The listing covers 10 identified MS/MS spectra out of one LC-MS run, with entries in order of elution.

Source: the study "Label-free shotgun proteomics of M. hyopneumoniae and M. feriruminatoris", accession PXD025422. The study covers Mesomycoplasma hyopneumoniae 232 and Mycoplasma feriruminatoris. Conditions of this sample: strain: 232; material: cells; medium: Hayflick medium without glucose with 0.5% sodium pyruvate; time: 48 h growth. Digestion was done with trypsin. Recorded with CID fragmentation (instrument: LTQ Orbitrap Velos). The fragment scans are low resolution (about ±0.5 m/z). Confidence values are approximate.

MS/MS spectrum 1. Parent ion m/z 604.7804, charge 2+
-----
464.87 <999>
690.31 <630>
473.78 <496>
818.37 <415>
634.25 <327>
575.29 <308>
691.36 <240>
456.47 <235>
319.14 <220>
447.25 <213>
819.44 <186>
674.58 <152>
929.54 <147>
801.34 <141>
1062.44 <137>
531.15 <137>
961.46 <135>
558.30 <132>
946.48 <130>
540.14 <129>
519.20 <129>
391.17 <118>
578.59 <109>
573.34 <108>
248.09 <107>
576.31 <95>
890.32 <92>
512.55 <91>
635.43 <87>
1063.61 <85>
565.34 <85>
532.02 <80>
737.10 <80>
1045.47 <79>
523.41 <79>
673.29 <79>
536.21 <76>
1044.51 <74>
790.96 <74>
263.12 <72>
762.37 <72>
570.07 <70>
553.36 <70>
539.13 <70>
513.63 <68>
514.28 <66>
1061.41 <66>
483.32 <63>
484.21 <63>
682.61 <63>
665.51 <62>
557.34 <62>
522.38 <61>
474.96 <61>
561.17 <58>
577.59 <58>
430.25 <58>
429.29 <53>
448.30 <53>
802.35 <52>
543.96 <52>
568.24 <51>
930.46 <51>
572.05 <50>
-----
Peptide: FDQQDQQATK
Confidence: almost certain
Also possible: none in contention
PTMs: none
Formula: C50H77N15O20
Matched intensity: 71%
Observed mass: 1207.546 Da
Residues the ladder does not order: none
Explained peaks:
248.09  y2
263.12  b2
319.14  y3
391.17  b3
429.29  y4-H2O
430.25  y4-NH3
447.25  y4
448.30  y4 13C
464.87  y8-H2O^2+
473.78  y8^2+
519.20  b4
531.15  y9^2+
557.34  y5-H2O
558.30  y5-NH3
575.29  y5
576.31  y5 13C
634.25  b5
635.43  b5 13C
673.29  y6-NH3
690.31  y6
691.36  y6 13C
762.37  b6
801.34  y7-NH3
802.35  y7-NH3 13C
818.37  y7
819.44  y7 13C
890.32  b7
946.48  y8
961.46  b8
1045.47  b9-NH3
1061.41  y9
1062.44  b9
1063.61  b9 13C

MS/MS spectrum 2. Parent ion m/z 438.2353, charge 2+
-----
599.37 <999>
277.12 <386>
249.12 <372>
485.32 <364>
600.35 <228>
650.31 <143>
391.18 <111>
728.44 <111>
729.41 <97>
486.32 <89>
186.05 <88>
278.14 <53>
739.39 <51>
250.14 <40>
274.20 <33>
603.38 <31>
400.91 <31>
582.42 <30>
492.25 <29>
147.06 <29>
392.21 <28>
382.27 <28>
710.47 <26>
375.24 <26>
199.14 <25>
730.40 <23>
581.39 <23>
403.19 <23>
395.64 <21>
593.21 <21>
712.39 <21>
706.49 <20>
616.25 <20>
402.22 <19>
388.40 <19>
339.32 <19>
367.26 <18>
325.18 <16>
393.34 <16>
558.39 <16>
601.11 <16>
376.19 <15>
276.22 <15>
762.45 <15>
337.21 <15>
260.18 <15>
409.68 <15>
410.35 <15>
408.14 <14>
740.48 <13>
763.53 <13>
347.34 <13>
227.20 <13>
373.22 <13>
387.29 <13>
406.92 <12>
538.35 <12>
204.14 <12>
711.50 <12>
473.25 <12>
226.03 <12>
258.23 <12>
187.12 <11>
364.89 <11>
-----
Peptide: FENPQIK
Confidence: almost certain
Also possible: none in contention
PTMs: none
Formula: C40H62N10O12
Matched intensity: 73%
Observed mass: 874.456 Da
Residues the ladder does not order: P4-I6
Explained peaks:
147.06  y1
249.12  a2
277.12  b2
391.18  b3
392.21  b3 13C
485.32  y4
486.32  y4 13C
581.39  y5-H2O
582.42  y5-NH3
599.37  y5
600.35  y5 13C
710.47  y6-H2O
711.50  y6-H2O 13C
712.39  b6-NH3
728.44  y6
729.41  b6
730.40  b6 13C

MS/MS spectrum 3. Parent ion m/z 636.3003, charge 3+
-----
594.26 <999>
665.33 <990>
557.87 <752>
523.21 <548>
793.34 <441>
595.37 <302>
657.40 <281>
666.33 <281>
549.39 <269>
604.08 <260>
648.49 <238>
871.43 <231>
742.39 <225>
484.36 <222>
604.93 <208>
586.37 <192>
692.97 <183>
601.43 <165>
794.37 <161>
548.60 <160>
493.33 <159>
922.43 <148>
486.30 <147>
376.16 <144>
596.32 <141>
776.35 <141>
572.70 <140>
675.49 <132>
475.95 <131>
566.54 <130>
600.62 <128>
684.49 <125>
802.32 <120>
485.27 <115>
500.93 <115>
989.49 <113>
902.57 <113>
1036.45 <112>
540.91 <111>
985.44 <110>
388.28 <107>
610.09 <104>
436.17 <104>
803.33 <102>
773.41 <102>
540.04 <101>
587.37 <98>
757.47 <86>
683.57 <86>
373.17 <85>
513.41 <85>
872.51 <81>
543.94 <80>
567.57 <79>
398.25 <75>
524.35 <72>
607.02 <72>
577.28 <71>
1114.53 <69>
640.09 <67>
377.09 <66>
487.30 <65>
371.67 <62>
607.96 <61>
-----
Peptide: TDRLQQENEQAAFNDK
Confidence: almost certain
Also possible: none in contention
PTMs: none
Formula: C78H123N25O31
Matched intensity: 64%
Observed mass: 1905.879 Da
Residues the ladder does not order: T1-R3, N14-K16
Explained peaks:
371.67  b6^2+
373.17  b3
376.16  y3
436.17  b7^2+
484.36  b8-H2O^2+
486.30  b4
487.30  b4 13C
493.33  b8^2+
523.21  y4
524.35  y4 13C
557.87  b9^2+
577.28  y5-NH3
586.37  a5
594.26  y5
595.37  y5 13C
657.40  b11^2+
665.33  y6
666.33  y6 13C
692.97  b12^2+
742.39  b6
757.47  b13-H2O^2+
776.35  y7-NH3
793.34  y7
794.37  y7 13C
871.43  b7
872.51  b7 13C
922.43  y8
985.44  b8
1036.45  y9
1114.53  b9

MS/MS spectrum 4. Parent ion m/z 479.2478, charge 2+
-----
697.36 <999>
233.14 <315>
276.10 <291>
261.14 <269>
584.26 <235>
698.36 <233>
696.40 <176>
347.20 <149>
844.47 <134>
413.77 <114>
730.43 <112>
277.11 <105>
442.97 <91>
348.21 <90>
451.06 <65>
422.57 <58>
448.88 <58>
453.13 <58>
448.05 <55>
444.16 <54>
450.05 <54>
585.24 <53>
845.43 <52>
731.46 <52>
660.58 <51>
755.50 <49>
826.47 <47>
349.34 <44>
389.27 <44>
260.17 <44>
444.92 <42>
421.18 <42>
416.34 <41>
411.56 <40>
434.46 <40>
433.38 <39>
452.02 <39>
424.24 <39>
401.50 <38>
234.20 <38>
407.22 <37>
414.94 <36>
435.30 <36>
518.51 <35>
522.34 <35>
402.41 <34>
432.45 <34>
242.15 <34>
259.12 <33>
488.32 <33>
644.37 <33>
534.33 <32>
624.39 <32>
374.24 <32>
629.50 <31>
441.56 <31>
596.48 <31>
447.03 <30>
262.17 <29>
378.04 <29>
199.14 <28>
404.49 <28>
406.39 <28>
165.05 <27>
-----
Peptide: IFIC(cam)YNK
Confidence: almost certain
Also possible: none in contention
PTMs: carbamidomethylation on C4
Formula: C45H68N10O11S
Matched intensity: 46%
Observed mass: 956.481 Da
Residues the ladder does not order: Y5-K7
Explained peaks:
233.14  a2
261.14  y2 or b2
374.24  b3
407.22  y3-NH3
424.24  y3
534.33  b4
584.26  y4
585.24  y4 13C
697.36  y5
698.36  y5 13C
844.47  y6
845.43  y6 13C

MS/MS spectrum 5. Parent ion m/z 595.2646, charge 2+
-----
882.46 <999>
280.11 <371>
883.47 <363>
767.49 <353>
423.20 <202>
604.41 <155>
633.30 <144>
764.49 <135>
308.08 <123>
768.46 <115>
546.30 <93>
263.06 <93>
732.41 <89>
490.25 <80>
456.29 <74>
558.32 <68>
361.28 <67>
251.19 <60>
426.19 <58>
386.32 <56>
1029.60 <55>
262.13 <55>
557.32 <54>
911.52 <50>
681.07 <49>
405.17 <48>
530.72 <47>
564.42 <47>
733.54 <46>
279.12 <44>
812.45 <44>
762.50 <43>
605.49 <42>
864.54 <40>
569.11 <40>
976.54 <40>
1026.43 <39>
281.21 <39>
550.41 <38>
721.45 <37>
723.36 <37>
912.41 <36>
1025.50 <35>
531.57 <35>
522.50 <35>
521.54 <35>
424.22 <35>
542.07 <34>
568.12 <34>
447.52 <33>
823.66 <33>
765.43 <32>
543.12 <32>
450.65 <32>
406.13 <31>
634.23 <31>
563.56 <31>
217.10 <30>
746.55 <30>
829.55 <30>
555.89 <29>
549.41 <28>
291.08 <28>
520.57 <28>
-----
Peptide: C(cam)FDYNETLK
Confidence: almost certain
Also possible: none in contention
PTMs: carbamidomethylation on C1
Formula: C52H76N12O18S
Matched intensity: 58%
Observed mass: 1188.515 Da
Residues the ladder does not order: T7-K9
Explained peaks:
280.11  a2
308.08  b2
361.28  y3
405.17  b3-H2O
423.20  b3
424.22  b3 13C
490.25  y4
604.41  y5
605.49  y5 13C
767.49  y6
768.46  y6 13C
864.54  y7-H2O
882.46  y7
883.47  y7 13C
1025.50  b8-H2O
1026.43  b8-NH3
1029.60  y8

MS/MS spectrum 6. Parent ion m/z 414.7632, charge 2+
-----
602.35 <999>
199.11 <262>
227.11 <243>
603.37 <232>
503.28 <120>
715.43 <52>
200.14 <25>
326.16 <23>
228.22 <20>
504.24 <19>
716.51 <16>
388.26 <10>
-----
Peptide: LLVDQLK
Confidence: almost certain
Also possible: none in contention
PTMs: none
Formula: C38H69N9O11
Matched intensity: 98%
Observed mass: 827.512 Da
Residues the ladder does not order: Q5-K7
Explained peaks:
199.11  a2
227.11  b2
326.16  b3
388.26  y3
503.28  y4
504.24  y4 13C
602.35  y5
603.37  y5 13C
715.43  y6
716.51  y6 13C

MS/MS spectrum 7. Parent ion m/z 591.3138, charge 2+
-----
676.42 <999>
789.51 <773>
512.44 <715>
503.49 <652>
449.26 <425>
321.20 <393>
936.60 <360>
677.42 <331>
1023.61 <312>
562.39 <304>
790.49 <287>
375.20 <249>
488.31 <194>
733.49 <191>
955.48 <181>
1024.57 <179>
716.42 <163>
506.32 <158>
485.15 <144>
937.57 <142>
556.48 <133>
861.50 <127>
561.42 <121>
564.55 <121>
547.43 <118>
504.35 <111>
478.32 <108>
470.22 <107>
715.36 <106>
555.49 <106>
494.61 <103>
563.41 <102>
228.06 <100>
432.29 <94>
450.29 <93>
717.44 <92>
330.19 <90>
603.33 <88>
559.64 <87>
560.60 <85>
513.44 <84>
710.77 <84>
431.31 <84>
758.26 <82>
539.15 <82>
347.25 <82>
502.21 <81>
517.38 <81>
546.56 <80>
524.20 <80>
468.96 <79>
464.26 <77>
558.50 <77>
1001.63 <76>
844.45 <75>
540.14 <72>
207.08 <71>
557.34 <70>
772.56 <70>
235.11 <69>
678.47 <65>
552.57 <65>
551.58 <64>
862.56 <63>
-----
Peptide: SASFLNIQSSK
Confidence: almost certain
Also possible: none in contention
PTMs: none
Formula: C51H84N14O18
Matched intensity: 73%
Observed mass: 1180.613 Da
Residues the ladder does not order: S1-A2, S9-K11
Explained peaks:
228.06  b3-H2O
321.20  y3
375.20  b4-H2O
431.31  y4-H2O
432.29  y4-NH3
449.26  y4
450.29  y4 13C
468.96  y8^2+
478.32  a5
488.31  b5-H2O
503.49  y9-H2O^2+
506.32  b5
512.44  y9^2+
562.39  y5
563.41  y5 13C
603.33  b6-NH3
676.42  y6
677.42  y6 13C
715.36  b7-H2O
716.42  b7-NH3
717.44  b7-NH3 13C
733.49  b7
772.56  y7-NH3
789.51  y7
790.49  y7 13C
844.45  b8-NH3
861.50  b8
862.56  b8 13C
936.60  y8
937.57  y8 13C
1023.61  y9
1024.57  y9 13C

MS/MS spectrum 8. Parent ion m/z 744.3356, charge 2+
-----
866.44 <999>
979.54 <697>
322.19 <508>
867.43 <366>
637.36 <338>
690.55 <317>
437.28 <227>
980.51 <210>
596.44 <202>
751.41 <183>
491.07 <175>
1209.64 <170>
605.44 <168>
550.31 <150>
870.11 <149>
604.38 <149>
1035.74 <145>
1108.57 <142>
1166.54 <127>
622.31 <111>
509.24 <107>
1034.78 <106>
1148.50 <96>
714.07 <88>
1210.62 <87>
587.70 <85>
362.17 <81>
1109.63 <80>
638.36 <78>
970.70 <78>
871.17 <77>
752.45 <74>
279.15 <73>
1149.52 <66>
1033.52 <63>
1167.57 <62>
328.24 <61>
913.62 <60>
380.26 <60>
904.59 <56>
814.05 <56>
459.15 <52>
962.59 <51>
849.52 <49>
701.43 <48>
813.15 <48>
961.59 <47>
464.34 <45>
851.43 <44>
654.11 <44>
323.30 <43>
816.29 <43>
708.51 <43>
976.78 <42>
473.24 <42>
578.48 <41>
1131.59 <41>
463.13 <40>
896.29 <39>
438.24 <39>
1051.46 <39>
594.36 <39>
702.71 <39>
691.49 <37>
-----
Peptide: YDTELDNSIDFR
Confidence: almost certain
Also possible: none in contention
PTMs: none
Formula: C64H94N16O25
Matched intensity: 74%
Observed mass: 1486.657 Da
Residues the ladder does not order: Y1-D2, F11-R12
Explained peaks:
279.15  b2
322.19  y2
362.17  b3-H2O
380.26  b3
437.28  y3
438.24  y3 13C
491.07  b4-H2O
509.24  b4
550.31  y4
594.36  a5
596.44  y10-H2O^2+
604.38  b5-H2O
605.44  y10^2+
622.31  b5
637.36  y5
638.36  y5 13C
751.41  y6
752.45  y6 13C
851.43  b7
866.44  y7
867.43  y7 13C
961.59  y8-H2O
962.59  y8-NH3
979.54  y8
980.51  y8 13C
1033.52  b9-H2O
1051.46  b9
1108.57  y9
1109.63  y9 13C
1148.50  b10-H2O
1166.54  b10
1167.57  b10 13C
1209.64  y10
1210.62  y10 13C

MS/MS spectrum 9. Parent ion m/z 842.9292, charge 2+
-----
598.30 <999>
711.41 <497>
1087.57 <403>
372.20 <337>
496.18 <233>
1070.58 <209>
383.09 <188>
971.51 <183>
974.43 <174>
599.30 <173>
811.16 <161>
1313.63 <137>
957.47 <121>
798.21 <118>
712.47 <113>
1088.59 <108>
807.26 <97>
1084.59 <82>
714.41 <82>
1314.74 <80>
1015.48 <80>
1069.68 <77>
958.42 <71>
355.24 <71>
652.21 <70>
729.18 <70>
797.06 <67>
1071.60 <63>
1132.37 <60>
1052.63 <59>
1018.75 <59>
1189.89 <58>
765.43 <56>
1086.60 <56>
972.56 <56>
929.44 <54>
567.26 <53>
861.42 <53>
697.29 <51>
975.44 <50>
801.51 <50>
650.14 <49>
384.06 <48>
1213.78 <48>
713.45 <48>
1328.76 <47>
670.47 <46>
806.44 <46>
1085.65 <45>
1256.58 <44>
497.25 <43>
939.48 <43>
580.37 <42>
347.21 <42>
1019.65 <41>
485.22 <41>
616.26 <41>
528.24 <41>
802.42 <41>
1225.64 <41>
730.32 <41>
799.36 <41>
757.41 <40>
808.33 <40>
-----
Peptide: LNEDELM(ox)ILPEPQK
Confidence: almost certain
Also possible: none in contention
PTMs: oxidation on M7
Formula: C73H121N17O26S
Matched intensity: 64%
Observed mass: 1683.844 Da
Residues the ladder does not order: L1-E3, P10-E11, P12-K14
Explained peaks:
355.24  y3-NH3
372.20  y3
580.37  y5-H2O
598.30  y5
599.30  y5 13C
697.29  b6-NH3
711.41  y6
712.47  y6 13C
714.41  b6
806.44  y7-H2O
861.42  b7
957.47  b8-NH3
958.42  b8-NH3 13C
971.51  y8
972.56  y8 13C
974.43  b8
975.44  b8 13C
1070.58  b9-NH3
1071.60  b9-NH3 13C
1084.59  y9
1085.65  y9 13C
1087.57  b9
1088.59  b9 13C
1213.78  y10
1313.63  b11
1314.74  b11 13C
1328.76  y11

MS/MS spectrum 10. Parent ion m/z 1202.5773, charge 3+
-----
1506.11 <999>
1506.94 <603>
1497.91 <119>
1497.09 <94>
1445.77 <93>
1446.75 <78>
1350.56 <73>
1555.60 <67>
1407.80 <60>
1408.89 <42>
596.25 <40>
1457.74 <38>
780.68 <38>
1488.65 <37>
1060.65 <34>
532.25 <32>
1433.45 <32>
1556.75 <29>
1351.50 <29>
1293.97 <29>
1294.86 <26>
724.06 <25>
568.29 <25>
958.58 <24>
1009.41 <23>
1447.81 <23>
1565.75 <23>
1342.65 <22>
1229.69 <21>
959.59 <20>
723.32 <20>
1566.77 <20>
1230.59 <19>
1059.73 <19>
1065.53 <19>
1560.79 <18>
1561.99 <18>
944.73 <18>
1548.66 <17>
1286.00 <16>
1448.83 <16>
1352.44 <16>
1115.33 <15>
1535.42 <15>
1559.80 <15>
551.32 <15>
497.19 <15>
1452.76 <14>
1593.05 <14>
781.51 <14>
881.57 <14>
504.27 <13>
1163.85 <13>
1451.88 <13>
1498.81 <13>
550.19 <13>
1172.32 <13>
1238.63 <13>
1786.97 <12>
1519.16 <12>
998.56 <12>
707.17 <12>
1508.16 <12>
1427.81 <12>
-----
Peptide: FSDM(ox)VPVDLENNVLETNLNPSSDTPTHSLIYK
Confidence: almost certain
Also possible: none in contention
PTMs: oxidation on M4
Formula: C157H245N39O56S
Matched intensity: 50%
Observed mass: 3604.710 Da
Residues the ladder does not order: F1-M4, P6-V7, E10-L14, E15-L18, P20-T24, P25-K32
Explained peaks:
568.29  a5
596.25  b5
780.68  y14^2+
958.58  y8
1009.41  y18^2+
1293.97  y23^2+
1350.56  y24^2+
1407.80  y25^2+
1445.77  y13
1446.75  y13 13C
1497.09  y27-H2O^2+
1506.11  y27^2+
1555.60  y28^2+